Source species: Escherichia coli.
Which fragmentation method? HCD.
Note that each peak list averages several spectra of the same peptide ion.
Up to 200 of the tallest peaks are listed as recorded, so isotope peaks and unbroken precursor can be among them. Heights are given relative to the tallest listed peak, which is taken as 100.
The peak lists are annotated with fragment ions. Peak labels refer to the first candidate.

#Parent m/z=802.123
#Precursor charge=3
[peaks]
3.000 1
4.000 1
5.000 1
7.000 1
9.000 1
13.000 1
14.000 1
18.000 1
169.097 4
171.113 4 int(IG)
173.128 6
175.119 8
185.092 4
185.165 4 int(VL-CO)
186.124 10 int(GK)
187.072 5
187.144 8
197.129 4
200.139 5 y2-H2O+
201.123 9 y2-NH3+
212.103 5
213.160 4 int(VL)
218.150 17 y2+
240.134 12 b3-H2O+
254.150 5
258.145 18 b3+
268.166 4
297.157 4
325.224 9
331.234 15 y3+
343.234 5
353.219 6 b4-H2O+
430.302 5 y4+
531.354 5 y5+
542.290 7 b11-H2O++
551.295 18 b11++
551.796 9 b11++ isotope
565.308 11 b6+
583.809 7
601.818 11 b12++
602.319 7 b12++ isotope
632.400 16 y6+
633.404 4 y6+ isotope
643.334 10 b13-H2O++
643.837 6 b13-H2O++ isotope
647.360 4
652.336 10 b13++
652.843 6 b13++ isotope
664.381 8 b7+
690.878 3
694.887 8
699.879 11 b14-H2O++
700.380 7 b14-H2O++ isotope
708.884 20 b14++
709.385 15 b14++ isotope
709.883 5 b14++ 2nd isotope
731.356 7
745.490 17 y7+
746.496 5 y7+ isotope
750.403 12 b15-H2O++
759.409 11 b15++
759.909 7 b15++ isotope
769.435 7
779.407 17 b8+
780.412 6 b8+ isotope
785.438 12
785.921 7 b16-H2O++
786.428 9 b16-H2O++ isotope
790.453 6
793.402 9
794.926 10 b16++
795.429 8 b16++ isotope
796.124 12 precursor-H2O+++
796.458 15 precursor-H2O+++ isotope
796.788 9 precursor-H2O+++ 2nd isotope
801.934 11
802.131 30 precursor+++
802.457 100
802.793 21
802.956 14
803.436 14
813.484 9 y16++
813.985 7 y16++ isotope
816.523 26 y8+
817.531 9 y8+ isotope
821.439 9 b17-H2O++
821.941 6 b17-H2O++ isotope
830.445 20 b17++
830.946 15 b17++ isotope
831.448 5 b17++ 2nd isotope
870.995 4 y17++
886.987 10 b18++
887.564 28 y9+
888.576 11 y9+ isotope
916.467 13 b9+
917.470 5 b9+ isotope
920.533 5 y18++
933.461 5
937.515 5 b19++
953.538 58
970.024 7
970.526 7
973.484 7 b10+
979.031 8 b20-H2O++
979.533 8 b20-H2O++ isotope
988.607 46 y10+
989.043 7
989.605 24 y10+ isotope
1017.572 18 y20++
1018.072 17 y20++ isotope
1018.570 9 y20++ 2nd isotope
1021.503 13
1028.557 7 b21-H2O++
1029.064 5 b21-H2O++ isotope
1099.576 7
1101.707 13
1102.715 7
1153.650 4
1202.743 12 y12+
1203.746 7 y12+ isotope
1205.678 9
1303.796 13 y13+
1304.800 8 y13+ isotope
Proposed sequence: VGTIGHVDHGKTTLTAAITTVLAK
Certainty: confident
Mods: none
Formula: C106H182N30O33
Explained intensity: 66%
Cleavages seen: 19 of 23
Residues the ladder does not order: V1-T3, G5-H6, A23-K24